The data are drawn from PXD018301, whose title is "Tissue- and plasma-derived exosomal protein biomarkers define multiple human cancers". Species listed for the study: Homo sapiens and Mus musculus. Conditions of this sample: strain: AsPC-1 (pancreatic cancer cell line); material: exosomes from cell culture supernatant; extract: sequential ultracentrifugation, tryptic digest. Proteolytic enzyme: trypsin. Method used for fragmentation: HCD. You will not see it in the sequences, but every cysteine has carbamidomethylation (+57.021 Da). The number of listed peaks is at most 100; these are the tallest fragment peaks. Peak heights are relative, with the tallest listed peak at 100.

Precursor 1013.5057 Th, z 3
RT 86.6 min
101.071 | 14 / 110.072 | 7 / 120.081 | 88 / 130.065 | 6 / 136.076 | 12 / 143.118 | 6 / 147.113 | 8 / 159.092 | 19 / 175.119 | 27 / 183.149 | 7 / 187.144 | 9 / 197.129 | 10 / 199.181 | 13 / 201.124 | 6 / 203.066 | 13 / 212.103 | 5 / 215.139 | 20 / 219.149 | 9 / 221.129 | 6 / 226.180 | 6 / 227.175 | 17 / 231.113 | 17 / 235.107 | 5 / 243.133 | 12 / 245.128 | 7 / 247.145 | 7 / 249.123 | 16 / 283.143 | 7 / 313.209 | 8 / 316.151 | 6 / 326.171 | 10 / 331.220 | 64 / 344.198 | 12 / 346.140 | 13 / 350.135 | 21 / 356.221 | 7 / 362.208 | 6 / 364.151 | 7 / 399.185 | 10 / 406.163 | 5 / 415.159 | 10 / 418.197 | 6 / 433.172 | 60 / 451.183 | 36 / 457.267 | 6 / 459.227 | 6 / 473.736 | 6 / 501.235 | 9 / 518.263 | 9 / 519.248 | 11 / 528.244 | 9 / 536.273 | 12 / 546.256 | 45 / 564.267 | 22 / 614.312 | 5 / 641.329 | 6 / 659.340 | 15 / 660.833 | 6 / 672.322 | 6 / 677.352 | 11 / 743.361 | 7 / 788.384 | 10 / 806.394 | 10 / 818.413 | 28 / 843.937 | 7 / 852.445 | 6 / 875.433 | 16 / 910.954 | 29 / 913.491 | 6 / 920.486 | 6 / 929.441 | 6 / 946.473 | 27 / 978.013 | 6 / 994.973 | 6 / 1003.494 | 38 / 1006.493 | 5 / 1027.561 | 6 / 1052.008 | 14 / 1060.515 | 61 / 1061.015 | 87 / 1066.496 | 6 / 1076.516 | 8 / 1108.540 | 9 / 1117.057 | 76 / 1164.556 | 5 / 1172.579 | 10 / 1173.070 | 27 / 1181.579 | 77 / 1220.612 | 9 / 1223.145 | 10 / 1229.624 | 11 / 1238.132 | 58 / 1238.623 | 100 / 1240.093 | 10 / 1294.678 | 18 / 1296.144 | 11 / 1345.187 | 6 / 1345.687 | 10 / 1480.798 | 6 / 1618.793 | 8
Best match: SDFTLLELNNAANPAFNLFWAGWDRR
Posterior probability: 0.99
Chemical formula: C140H200N38O39 | Theoretical neutral mass: 3037.4835 Da | Precursor error: +3.9 ppm | Bonds covered: 15 of 25 | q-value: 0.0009 | Protein match: Protease 1 (P15636) | Measured neutral mass: 3037.495 Da | Order taken from the database: S1-D2, N10-A11, P14-F16, N17-F19, W20-D24
Fragment assignments:
120.081  F immonium
159.092  W immonium
175.119  y1+
187.144  internal-TL-CO
197.129  internal-TL-H2O
199.181  internal-LL-CO
203.066  b2+
212.103  internal-NP
215.139  internal-TL
221.129  internal-FT-CO
227.175  internal-LL
231.113  internal-FT-H2O
243.133  internal-LE
249.123  internal-FT
283.143  internal-ANP
313.209  y2-H2O+
331.220  y2+
344.198  internal-FTL-H2O
346.140  internal-DFT-H2O
350.135  b3+
356.221  internal-LLE
362.208  internal-FTL
364.151  internal-DFT
433.172  b4-H2O+
451.183  b4+
457.267  internal-TLLE
473.736  y7++
536.273  a5+
546.256  b5-H2O+
564.267  b5+
614.312  y4-H2O+
659.340  b6-H2O+
660.833  y10++
672.322  y5-NH3+
677.352  b6+
743.361  y6-NH3+
788.384  b7-H2O+
806.394  b7+
818.413  y13++
875.433  y14++
910.954  y15++
929.441  y7-NH3+
946.473  y7+
994.973  y17-NH3++
1003.494  y17++
1052.008  y18-NH3++
1060.515  y18++
1061.015  y18++ 13C
1076.516  y8-NH3+
1108.540  y19-NH3++
1117.057  y19++
1172.579  y20-H2O++
1173.070  y20-NH3++
1181.579  y20++
1238.132  y21++
1238.623  y21++ 13C
1345.187  y23++
1345.687  y23++ 13C
1618.793  y13-NH3+